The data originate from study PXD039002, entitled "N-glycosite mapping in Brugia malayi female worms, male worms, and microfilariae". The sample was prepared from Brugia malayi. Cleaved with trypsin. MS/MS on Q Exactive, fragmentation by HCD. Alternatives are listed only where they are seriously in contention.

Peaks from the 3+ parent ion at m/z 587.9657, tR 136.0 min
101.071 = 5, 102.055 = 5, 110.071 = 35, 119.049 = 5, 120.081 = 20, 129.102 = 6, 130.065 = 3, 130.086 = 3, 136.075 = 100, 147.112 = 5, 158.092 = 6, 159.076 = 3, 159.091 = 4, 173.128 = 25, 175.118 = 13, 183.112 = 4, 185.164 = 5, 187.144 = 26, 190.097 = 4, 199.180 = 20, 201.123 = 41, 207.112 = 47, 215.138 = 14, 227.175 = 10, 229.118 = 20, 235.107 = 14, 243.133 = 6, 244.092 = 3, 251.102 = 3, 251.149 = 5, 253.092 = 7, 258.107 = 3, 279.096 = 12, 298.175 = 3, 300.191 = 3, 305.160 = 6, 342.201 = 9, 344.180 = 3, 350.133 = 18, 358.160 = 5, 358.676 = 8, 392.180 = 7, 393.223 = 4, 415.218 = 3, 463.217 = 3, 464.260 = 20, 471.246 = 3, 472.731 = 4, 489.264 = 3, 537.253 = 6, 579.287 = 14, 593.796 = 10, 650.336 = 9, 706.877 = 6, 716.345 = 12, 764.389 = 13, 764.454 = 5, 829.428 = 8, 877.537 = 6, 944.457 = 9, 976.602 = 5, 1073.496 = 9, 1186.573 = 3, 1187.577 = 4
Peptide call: AYDLLLEDLHDAAFR
How sure: almost certain, 99%
Modified residues: none | Formula: C80H120N20O25 | Theoretical neutral mass: 1760.8733 Da | Bond coverage: 12 of 14 | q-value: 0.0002 | Measured neutral mass: 1760.875 Da
Peak identities:
136.08	Y immonium
207.11	a_2
110.07	H immonium
464.26	y_4
229.12	internal DL
120.08	F immonium
199.18	internal LL-CO
350.13	b_3
215.14	internal LE-CO
235.11	b_2
579.29	y_5
764.39	y_13^2
175.12	y_1
279.10	internal YD
716.35	y_6
593.80	y_10^2
227.18	internal LL
650.34	y_11^2
944.46	y_8
342.20	internal DLL
1073.50	y_9
358.68	y_6^2
829.43	y_7
253.09	internal HD
392.18	internal YDL
305.16	y_2-NH3
537.25	y_9^2
706.88	y_12^2
243.13	internal LE
158.09	y_1-NH3
251.15	internal LH
358.16	internal LED
102.06	E immonium
393.22	y_3
1187.58	y_10 M+1
472.73	y_8^2
1186.57	y_10
258.11	internal DAA
251.10	internal YD-CO
415.22	y_7^2
463.22	b_4
471.25	internal LLED
Probable co-eluting peptide: SLVLLDYLIK (2+), giving y_1 147.11, b_2 201.12, b_3 300.19, y_6 764.45, y_7 877.54, y_8 976.60